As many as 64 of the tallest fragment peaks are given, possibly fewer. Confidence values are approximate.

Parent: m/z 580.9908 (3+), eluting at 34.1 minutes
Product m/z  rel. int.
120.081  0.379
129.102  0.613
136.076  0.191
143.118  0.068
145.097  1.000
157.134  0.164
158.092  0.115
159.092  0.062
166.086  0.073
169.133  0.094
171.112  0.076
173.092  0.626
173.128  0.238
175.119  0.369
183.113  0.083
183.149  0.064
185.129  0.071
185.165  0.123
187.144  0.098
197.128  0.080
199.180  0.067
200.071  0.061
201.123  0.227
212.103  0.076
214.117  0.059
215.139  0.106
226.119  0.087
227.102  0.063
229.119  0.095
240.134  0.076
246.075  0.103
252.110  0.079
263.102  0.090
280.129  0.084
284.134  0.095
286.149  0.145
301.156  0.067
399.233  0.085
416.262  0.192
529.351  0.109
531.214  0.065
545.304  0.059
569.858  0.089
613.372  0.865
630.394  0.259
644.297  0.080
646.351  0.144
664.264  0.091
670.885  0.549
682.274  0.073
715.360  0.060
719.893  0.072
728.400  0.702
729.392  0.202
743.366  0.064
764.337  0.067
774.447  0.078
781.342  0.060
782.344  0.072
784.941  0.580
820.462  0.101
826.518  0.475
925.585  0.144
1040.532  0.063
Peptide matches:
- TAIDDSGRVPVTIIGAR, 0.99
Mods: none
Chemical formula: C74H129N23O25
Theoretical neutral mass: 1739.9530 Da
Mass error: -1.4 ppm
Bond coverage: 13 of 16
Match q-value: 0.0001
Source protein: glutamate--tRNA ligase (AA0117_g2726, A0A177DS52)
Location: 442-458
Neutral mass: 1739.951 Da
Termini: one end was not made by the enzyme
Stretches of unproven order: G7-R8, P10-V11, G15-A16
Peak labels: {"143.12": "internal IG-CO", "145.10": "a2", "157.13": "internal AI-CO", "158.09": "y1-NH3", "169.13": "internal VP-CO", "171.11": "internal IG", "173.09": "b2", "173.13": "internal VT-CO", "175.12": "y1", "183.11": "internal VT-H2O", "185.13": "internal AI", "187.14": "internal TI-CO", "197.13": "internal VP", "201.12": "internal VT", "215.14": "internal TI", "229.12": "internal ID", "286.15": "y3-NH3", "399.23": "y4-NH3", "416.26": "y4", "529.35": "y5", "569.86": "y11++", "613.37": "y12++", "630.39": "y6", "670.89": "y13++", "719.89": "b14++", "728.40": "y14++", "784.94": "y15++", "820.46": "y16++", "826.52": "y8", "925.59": "y9"}

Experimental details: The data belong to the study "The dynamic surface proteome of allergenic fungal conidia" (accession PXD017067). Sample details: organism: Alternaria alternata; material: resting conidia. Protease for the digest: trypsin. The spectra were recorded on Q Exactive.